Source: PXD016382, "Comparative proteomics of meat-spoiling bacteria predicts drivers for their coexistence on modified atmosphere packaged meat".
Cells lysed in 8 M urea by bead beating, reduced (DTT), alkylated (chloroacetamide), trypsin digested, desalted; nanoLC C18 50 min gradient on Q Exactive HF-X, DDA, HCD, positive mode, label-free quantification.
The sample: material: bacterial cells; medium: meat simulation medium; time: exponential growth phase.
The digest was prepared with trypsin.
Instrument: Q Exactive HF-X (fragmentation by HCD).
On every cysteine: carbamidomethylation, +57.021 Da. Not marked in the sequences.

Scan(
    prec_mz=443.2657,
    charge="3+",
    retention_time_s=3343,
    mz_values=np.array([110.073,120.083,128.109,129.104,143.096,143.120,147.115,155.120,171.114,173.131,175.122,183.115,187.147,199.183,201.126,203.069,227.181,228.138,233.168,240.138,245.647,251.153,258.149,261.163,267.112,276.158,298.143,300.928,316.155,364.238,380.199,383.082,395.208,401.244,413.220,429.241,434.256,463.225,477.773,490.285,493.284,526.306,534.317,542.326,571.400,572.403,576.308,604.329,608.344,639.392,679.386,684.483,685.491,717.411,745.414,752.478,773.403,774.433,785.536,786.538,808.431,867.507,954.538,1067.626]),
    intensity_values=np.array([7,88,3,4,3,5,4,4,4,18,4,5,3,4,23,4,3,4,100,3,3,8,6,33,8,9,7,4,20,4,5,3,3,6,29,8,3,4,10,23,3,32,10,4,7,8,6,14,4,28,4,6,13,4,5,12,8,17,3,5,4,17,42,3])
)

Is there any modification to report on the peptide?
Negative.

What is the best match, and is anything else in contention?
IFLSDIILHEK
P(correct): 0.99
Runners-up: nothing close

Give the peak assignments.
- a2, 233.168
- immonium F, 120.083
- y8, 954.538
- b2, 261.163
- y4, 526.306
- y3, 413.220
- y5, 639.392
- internal-LS, 201.126
- internal-LSD, 316.155
- internal-LS-CO, 173.131
- y7, 867.507
- y6, 752.478
- y9(2+), 534.317
- y8(2+), 477.773
- y2, 276.158
- internal-LSDI, 429.241
- internal-HE, 267.112
- internal-LH, 251.153
- internal-LSD-H2O, 298.143
- immonium H, 110.073
- b5, 576.308
- y2-H2O, 258.149
- internal-LS-H2O, 183.115
- internal-LHE, 380.199
- y1, 147.115
- internal-II-CO, 199.183
- internal-FLSD, 463.225
- internal-ILH, 364.238
- internal-SD, 203.069
- y1-H2O, 129.104
- internal-II, 227.181
- internal-ILHE, 493.284
- y3-H2O, 395.208
- y9, 1067.626
- y7(2+), 434.256

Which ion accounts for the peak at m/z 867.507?
m/z 867.507 represents y7, namely the last 7 residues (DIILHEK), charge 1+.

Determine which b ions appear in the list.
b2 and b5.